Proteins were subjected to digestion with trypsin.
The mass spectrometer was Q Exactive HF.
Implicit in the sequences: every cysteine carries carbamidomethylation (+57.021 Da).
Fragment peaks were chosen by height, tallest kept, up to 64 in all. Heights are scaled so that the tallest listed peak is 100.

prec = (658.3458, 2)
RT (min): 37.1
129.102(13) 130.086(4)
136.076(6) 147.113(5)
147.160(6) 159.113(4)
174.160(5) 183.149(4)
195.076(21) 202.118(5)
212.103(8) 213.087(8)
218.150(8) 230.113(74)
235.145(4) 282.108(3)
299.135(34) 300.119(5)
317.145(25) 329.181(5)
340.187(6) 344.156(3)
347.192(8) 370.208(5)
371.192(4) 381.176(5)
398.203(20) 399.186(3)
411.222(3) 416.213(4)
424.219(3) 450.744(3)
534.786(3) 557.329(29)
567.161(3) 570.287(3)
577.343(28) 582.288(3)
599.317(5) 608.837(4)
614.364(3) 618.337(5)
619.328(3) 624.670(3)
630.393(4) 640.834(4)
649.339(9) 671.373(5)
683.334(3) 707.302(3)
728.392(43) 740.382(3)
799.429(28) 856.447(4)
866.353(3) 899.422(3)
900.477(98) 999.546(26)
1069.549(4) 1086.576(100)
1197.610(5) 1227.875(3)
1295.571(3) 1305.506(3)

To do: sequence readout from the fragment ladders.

The precursor ion at m/z 658.3458 carries charge 2+, so its neutral mass is 1314.677 Da.

y ions read from the C-terminal end; the starting point is water plus a proton (19.018):
y1 147.113: +128.095 = K
y2 218.150: +71.037 = A
y3 347.192: +129.042 = E
y5 557.329: +210.137 = maybe L/I + P; order not shown
y6 671.373: +114.044 = N
y7 728.392: +57.019 = G
y8 799.429: +71.037 = A
y9 900.477: +101.048 = T
y10 999.546: +99.069 = V
y11 1086.576: +87.030 = S
Spacing between the final y ion and MH+: 229.11 = maybe Q + T; order not shown

For the b series, read from the N-terminus and start from a proton (1.007):
b2 230.113: +229.106 = maybe Q + T; order not shown
b3 317.145: +87.032 = S
b4 416.213: +99.068 = V

Putting the steps together: [229.106]SVTAGN[210.137]EAK. This is not a full sequence.

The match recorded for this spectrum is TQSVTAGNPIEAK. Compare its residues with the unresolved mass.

- TQ: calculated 229.106, observed 229.106
- PI: calculated 210.137, observed 210.137
Whole peptide: calculated 1314.678 Da, measured 1314.677.

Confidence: secure
Peak identities: y1 147.113 | y2 218.150 | y3 347.192 | y5 557.329 | y6 671.373 | y7 728.392 | y8 799.429 | y9 900.477 | y9^2+ 450.744 | y10 999.546 | y11 1086.576 | b2 230.113 | b3 317.145 | b4 416.213 | y1-H2O 129.102 | y1-NH3 130.086 | y3-H2O 329.181 | y11-NH3 1069.549 | y11-H2O^2+ 534.786 | y12-NH3 1197.610 | b2-H2O 212.103 | b2-NH3 213.087 | b3-H2O 299.135 | b3-NH3 300.119 | b4-H2O 398.203 | b4-NH3 399.186 | b6-H2O 570.287 | a2 202.118 | precursor-H2O^2+ 649.339 | int(PIE) 340.187 | int(TAGN) 344.156 | int(PIEA) 411.222